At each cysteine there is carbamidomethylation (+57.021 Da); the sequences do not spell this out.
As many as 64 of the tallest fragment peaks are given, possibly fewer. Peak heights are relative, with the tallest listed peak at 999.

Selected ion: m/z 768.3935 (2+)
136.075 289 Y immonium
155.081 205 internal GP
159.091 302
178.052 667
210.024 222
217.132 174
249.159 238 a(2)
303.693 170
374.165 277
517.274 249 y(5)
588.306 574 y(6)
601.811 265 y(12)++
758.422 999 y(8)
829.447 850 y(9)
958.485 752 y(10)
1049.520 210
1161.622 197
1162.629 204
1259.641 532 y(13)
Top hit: IYGPFEAGLASPTGR [0.99]
Modified residues: none | Chemical formula: C70H106N18O21 | Calculated mass: 1534.7780 Da | Error: -3.6 ppm | Matched intensity: 67% | Backbone bonds with an ion: 7 of 14 | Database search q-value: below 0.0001 | Protein match: Pyruvate carboxylase (RAM_08940, A0A9R0NT92) | Protein positions: 806-820 | Organism: Amycolatopsis mediterranei | Measured neutral mass: 1534.772 Da

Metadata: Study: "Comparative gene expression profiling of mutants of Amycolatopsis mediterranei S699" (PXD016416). Sample from Amycolatopsis mediterranei S699. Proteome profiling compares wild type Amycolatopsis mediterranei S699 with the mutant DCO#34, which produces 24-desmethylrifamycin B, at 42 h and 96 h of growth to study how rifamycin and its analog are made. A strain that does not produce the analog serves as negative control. The sample: material: cells. Proteins were subjected to digestion with trypsin. Instrument = Q Exactive.